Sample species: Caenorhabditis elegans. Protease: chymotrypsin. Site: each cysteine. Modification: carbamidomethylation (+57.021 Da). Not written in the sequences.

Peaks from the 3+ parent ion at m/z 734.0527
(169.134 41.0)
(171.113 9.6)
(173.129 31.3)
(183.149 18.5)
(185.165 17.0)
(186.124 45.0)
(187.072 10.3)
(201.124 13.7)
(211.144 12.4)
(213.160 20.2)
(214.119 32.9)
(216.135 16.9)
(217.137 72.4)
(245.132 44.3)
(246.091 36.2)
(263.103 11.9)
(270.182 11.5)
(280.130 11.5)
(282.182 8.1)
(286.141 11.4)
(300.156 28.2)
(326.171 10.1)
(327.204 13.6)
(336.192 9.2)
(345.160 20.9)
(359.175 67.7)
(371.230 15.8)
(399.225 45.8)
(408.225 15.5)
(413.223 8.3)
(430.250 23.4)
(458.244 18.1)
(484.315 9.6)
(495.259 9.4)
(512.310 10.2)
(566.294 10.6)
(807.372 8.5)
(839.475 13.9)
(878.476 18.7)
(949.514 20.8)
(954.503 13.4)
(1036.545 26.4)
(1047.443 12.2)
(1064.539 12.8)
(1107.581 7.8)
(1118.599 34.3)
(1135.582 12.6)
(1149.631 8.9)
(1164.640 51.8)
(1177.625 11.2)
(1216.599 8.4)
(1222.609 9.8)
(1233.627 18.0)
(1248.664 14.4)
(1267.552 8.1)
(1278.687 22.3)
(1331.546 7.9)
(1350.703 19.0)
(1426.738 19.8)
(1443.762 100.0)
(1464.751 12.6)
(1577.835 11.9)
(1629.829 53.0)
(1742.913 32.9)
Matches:
  IMNVIGEPIDERGPIASKNF [confident]
Modifications: none; Molecular formula: C97H158N26O30S; Error: +0.2 ppm; Backbone bonds with an ion: 11 of 19; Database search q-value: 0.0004; Source protein: ATP synthase subunit beta, mitochondrial (atp-2, P46561); Residues: 153-172; Species: Caenorhabditis elegans; Observed mass: 2199.136 Da
Ions assigned: 1443.762 [y13], 217.137 [a2], 359.175 [b3], 1629.829 [y15], 399.225 [internal-VIGE], 186.124 [internal-NV-CO], 245.132 [b2], 246.091 [internal-MN], 1118.599 [y10], 1742.913 [y16], 214.119 [internal-NV], 300.156 [internal-IGE], 430.250 [a4], 345.160 [internal-MNV], 949.514 [b9-H2O], 213.160 [internal-VI], 1426.738 [y13-NH3], 183.149 [internal-PI-CO], 458.244 [b4], 1233.627 [y11], 185.165 [internal-VI-CO], 216.135 [internal-SK], 408.225 [y3], 327.204 [internal-NVI], 1064.539 [b10-H2O], 211.144 [internal-PI], 263.103 [y2-NH3], 280.130 [y2], 270.182 [internal-VIG], 566.294 [y5], 187.072 [internal-GE], 326.171 [internal-PID], 171.113 [internal-IG], 495.259 [y4], 1216.599 [y11-NH3], 282.182 [internal-PIA]